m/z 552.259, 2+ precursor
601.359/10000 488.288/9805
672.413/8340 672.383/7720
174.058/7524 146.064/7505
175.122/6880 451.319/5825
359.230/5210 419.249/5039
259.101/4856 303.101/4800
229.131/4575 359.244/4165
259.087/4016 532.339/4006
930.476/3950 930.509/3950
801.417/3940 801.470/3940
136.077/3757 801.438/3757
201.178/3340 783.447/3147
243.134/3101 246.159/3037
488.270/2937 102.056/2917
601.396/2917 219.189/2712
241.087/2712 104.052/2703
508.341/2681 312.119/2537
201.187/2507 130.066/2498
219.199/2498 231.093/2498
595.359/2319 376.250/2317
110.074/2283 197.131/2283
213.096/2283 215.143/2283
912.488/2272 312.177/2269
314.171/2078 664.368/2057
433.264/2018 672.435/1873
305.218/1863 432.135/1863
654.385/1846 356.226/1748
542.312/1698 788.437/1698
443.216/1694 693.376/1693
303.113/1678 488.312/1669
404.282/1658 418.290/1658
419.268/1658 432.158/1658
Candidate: (+42.01)-MEEAIELAR
Confidence in the match: low
Lower-ranked matches: (+42.01)-MEEALELAR (low)
These differ only by I and L, which have the same mass.
Peaks accounted for, taking the likeliest candidate: 175.122 (y1), 246.159 (y2), 359.244 (y3), 488.288 (y4), 601.359 (y5), 672.413 (y6), 801.438 (y7), 930.476 (y8), 174.058 (b1), 303.101 (b2), 229.131 (y2-NH3), 654.385 (y6-H2O), 783.447 (y7-H2O), 912.488 (y8-H2O), 146.064 (a1), 314.171 (int. EAI), 443.216 (int. EEAI), 102.056 (E immonium), 104.052 (M immonium)

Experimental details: The biological material was derived from Arachis hypogaea. Proteins were subjected to digestion with trypsin. Instrument used: TripleTOF 5600.